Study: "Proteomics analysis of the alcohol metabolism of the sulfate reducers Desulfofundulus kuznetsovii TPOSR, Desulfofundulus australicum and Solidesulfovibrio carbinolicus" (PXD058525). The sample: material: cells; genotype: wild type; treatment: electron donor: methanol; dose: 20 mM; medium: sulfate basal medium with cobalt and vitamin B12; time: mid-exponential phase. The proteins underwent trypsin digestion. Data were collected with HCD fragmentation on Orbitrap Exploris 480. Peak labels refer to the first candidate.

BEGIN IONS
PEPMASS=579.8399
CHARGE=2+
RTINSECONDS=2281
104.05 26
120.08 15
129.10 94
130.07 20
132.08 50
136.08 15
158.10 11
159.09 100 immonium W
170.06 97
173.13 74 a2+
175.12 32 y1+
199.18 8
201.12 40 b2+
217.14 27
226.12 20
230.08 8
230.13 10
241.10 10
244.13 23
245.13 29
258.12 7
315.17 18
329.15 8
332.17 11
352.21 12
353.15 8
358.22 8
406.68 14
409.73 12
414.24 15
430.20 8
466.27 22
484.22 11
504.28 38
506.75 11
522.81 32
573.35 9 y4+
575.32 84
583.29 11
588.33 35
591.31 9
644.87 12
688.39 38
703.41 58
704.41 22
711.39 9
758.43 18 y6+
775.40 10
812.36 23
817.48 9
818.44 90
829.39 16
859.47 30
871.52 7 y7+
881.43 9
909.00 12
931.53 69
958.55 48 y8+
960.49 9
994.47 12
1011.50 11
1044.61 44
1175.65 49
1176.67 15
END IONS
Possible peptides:
1. SISLNAWLVR (99%)
Chemical formula: C53H87N15O14; Calculated monoisotopic mass: 1157.6557 Da; Mass error: +8.2 ppm; Explained intensity: 19%; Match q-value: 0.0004; Protein: Phosphodiesterase (C3Y92_10625, A0A4P6HKF9); Residues: 415-424; Neutral mass: 1157.665 Da
Likely also present: WADKVGGDISIMLLDKASLER [z=4] - 258.12 -> b2+ | 504.28 -> y4+ | 575.32 -> y5+ | 703.41 -> y6+ | 818.44 -> y7+ | 931.53 -> y8+ | 1044.61 -> y9+ | 1175.65 -> y10+